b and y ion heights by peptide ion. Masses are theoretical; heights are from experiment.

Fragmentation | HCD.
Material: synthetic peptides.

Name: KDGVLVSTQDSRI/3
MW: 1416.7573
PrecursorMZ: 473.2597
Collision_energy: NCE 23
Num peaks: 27
132.102 5 y1
244.129 5 b2
245.635 1 y4^2
257.155 2 b5^2
288.203 2 y2
301.151 3 b3
306.689 14 b6^2
309.664 20 y5^2
350.205 9 b7^2
360.188 30 y6^2
375.235 29 y3
400.219 12 b4
400.729 1 b8^2
403.704 22 y7^2
453.238 3 y8^2
490.262 80 y4
509.780 1 y9^2
513.303 100 b5
522.272 1 b10^2
612.372 73 b6
618.321 71 y5
643.839 8 b12^2
699.404 25 b7
719.368 26 y6
800.451 7 b8
806.400 36 y7
905.469 1 y8

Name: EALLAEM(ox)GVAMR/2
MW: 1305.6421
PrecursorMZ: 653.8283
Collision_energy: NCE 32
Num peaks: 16
175.119 15 y1
201.087 72 b2
306.159 8 y2
314.171 51 b3
377.197 26 y3
405.186 3 y7^2
427.255 5 b4
440.704 5 y8^2
497.246 6 y9^2
533.286 26 y5
553.788 4 y10^2
680.322 26 y6
809.364 49 y7
880.402 100 y8
993.486 40 y9
1106.570 8 y10

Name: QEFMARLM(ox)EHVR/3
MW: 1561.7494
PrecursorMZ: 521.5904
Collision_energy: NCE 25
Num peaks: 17
175.119 5 y1
206.127 2 y3^2
258.108 12 b2
274.187 1 y2
344.166 1 y5^2
400.708 2 y6^2
405.177 3 b3
411.246 4 y3
478.758 18 y7^2
514.277 87 y8^2
540.289 5 y4
579.797 61 y9^2
653.331 100 y10^2
687.324 2 y5
694.826 1 b11^2
717.853 18 y11^2
800.408 4 y6

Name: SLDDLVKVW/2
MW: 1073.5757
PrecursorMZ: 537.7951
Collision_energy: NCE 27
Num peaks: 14
201.123 56 b2
205.097 49 y1
304.166 17 y2
316.150 16 b3
431.177 16 b4
432.261 37 y3
531.329 31 y4
544.261 10 b5
643.330 9 b6
644.413 13 y5
759.440 23 y6
771.425 5 b7
870.493 36 b8
874.467 100 y7